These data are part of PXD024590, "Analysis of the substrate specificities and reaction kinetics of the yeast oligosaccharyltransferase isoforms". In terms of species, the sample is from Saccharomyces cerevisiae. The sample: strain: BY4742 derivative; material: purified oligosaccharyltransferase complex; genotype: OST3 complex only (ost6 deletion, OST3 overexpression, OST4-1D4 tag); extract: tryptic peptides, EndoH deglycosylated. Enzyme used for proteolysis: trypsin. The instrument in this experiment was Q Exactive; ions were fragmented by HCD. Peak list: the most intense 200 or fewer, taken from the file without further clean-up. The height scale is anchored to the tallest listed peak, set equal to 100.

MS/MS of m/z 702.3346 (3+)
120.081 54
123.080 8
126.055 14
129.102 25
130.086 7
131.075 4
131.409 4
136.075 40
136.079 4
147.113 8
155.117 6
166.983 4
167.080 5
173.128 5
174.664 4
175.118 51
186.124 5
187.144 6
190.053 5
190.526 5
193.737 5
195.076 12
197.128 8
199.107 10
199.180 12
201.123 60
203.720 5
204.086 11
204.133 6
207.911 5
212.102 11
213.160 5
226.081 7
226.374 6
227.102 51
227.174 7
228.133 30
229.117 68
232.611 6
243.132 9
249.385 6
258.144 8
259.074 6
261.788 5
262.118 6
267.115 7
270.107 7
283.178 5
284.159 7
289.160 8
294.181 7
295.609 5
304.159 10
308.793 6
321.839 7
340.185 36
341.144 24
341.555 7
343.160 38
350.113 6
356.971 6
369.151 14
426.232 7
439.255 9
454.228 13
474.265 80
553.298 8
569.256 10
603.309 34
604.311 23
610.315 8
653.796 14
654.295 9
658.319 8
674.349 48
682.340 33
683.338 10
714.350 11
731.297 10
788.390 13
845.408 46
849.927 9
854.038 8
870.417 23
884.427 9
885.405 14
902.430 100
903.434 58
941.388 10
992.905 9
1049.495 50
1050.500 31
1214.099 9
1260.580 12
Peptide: VENPEIVQM[+15.9949]FGGNAEGLER (confidence 99%)
Mods: oxidation on M9
Chemical formula: C89H141N25O32S
Precursor error: -3.6 ppm
Intensity explained: 70%
Cleavages seen: 13 of 18
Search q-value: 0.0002
Residues the ladder does not order: V1-E2, P4-E5, V7-M9, G16-L17
Identified fragments:
- imm F, 120.08
- y1, 175.12
- int(PE-CO), 199.11
- a2, 201.12
- int(NP), 212.10
- int(IV), 213.16
- int(PE), 227.10
- int(VQ), 228.13
- b2, 229.12
- int(EI), 243.13
- int(FGG), 262.12
- y2, 304.16
- int(PEI), 340.19
- int(ENP), 341.14
- b3, 343.16
- int(PEIV), 439.26
- int(NPEI), 454.23
- y4, 474.27
- b5, 569.26
- y5, 603.31
- y5 M+1, 604.31
- y12-H2O 2+, 653.80
- y12-H2O 2+ M+1, 654.30
- y6, 674.35
- b6, 682.34
- b6 M+1, 683.34
- int(PEIVQM[+15.9949]), 714.35
- y7, 788.39
- y8, 845.41
- y9-H2O, 884.43
- y9-NH3, 885.41
- y9, 902.43
- y9 M+1, 903.43
- y10, 1049.50
- y10 M+1, 1050.50
- b11, 1260.58